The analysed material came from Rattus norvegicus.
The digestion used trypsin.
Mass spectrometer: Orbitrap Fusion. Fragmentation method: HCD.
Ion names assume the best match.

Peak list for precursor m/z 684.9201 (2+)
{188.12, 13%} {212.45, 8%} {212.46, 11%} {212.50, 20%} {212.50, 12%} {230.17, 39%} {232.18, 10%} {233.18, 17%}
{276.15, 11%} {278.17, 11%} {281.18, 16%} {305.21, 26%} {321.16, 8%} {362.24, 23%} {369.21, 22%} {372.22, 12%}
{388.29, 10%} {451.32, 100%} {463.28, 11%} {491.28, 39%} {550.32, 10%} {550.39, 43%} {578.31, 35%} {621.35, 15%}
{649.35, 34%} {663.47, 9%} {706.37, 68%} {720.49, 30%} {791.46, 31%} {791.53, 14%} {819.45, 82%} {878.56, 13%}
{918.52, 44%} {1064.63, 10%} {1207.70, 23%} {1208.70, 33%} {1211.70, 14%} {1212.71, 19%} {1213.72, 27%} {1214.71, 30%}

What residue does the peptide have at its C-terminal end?
That is lysine (K).

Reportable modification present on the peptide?
Yes, specifically a TMTpro tag on the N-terminus and a TMTpro tag on K8.

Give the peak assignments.
451.32	y1
550.39	y2
663.47	y3
720.49	y4
791.53	y5
878.56	y6
362.24	b1
491.28	b2
578.31	b3
649.35	b4
706.37	b5
819.45	b6
918.52	b7
463.28	a2
550.32	a3
621.35	a4
791.46	a6
305.21	intact tag

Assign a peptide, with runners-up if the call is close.
(tmtpro)-GESAGLVK(tmtpro)
Confidence: 99%

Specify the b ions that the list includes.
b1, b2, b3, b4, b5, b6 and b7.

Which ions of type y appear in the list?
y1, y2, y3, y4, y5 and y6.